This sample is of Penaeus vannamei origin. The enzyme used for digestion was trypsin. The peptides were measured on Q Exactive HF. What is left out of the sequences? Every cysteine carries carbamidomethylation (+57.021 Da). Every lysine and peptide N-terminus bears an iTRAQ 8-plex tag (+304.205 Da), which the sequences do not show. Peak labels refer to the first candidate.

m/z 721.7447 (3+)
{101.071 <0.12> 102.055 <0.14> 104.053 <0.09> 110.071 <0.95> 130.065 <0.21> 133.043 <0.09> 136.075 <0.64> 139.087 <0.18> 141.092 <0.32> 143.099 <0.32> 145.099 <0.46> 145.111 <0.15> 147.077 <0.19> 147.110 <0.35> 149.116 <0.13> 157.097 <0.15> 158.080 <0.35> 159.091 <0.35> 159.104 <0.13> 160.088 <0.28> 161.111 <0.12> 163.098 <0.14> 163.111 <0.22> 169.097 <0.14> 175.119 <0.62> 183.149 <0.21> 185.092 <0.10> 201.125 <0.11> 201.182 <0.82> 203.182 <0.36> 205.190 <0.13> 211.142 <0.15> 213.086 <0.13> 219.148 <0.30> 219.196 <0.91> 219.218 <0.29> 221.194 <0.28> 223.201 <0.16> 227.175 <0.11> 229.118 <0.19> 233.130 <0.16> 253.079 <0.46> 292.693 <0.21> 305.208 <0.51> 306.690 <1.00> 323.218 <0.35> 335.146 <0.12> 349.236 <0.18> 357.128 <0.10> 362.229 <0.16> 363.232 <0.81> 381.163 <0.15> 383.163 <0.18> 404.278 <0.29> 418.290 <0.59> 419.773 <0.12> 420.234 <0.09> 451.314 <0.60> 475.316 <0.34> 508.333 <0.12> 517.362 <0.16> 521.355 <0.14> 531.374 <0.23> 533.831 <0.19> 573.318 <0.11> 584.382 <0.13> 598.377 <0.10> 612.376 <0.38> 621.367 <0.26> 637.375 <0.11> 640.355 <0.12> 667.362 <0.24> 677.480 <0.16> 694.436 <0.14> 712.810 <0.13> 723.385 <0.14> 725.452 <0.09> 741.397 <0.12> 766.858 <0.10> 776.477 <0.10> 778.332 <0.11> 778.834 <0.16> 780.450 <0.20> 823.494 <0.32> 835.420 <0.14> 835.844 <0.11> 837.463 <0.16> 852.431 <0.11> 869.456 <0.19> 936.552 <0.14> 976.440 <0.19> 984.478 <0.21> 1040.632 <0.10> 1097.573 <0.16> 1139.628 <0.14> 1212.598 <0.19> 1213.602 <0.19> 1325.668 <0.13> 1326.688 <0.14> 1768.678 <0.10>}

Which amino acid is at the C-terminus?
Arginine, R.

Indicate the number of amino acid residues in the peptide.
16 residues in total.

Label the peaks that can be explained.
101.071	Imm-Q
110.071	Imm-H
175.119	y(1)
306.690	b(3)(2+)
363.232	b(4)(2+)
418.290	b(1)
419.773	b(5)(2+)
475.316	b(2)
533.831	b(7)(2+)
584.382	a(3)
612.376	b(3)
640.355	y(5)
723.385	y(6)-18
725.452	b(4)
741.397	y(6)
852.431	y(7)-17
869.456	y(7)
984.478	y(8)
1097.573	y(9)
1212.598	y(10)
1213.602	y(10) M+1
1325.668	y(11)

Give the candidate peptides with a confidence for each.
LGHLIIDLDQTSQHLR - high

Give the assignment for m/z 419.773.
The peak at m/z 419.773 belongs to b(5)(2+), i.e. the first 5 residues (LGHLI), charge 2+.

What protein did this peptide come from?
Small ribosomal subunit protein uS2m (C7M84_008790, A0A3R7M5S7), residues 102 to 117 (other genes whose proteins hold it: 1).

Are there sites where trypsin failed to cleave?
No missed cleavages.

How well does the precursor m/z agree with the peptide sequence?
theoretical_mz=721.7444; error=+0.4 ppm.